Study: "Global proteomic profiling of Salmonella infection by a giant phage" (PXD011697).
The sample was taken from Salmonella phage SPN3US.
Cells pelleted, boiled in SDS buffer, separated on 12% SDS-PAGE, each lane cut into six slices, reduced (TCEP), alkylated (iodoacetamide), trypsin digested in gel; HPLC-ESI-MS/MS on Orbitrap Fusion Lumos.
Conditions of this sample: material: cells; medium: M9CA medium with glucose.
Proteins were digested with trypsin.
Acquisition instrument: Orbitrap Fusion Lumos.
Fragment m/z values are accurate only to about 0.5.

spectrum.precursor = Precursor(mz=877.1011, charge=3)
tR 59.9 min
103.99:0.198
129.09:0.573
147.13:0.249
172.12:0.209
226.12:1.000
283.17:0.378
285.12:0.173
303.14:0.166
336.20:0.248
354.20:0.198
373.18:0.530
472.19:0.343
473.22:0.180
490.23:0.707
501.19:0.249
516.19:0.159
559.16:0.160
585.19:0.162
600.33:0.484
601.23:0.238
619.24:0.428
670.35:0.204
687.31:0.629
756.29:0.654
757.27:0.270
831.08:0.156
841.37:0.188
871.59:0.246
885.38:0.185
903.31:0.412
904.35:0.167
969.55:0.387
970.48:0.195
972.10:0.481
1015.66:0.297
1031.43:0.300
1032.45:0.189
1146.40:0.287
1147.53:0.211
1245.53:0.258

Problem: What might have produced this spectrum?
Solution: KPQFVSPGQMGNIVDKFHEGGNDK
Assignment confidence: high, 99%

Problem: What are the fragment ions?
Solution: [(147.13, "y(1) +K"), (490.23, "y(5)"), (619.24, "y(6) +E"), (756.29, "y(7) +H"), (903.31, "y(8) +F"), (1031.43, "y(9) +K"), (516.19, "y(9)++"), (1146.40, "y(10) +D"), (1245.53, "y(11) +V"), (831.08, "y(15)++"), (972.10, "y(18)++ +PGQ"), (1015.66, "y(19)++ +S"), (226.12, "b(2) +KP"), (354.20, "b(3) +Q"), (501.19, "b(4) +F"), (600.33, "b(5) +V"), (687.31, "b(6) +S"), (841.37, "b(8) +PG"), (969.55, "b(9) +Q"), (129.09, "y(1)-H2O"), (472.19, "y(5)-H2O"), (885.38, "y(8)-H2O"), (336.20, "b(3)-H2O"), (670.35, "b(6)-NH3"), (103.99, "imm. M"), (757.27, "y(7) M+1"), (904.35, "y(8) M+1"), (970.48, "b(9) M+1"), (1032.45, "y(9) M+1"), (1147.53, "y(10) M+1")]

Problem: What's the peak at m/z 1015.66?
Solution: Peak at m/z 1015.66, assigned y(19)++: the last 19 residues (SPGQMGNIVDKFHEGGNDK), charge 2+.

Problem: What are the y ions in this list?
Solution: y1, y5, y6, y7, y8, y9, y10, y11, y15, y18 and y19.

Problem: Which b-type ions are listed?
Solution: b2, b3, b4, b5, b6, b8 and b9.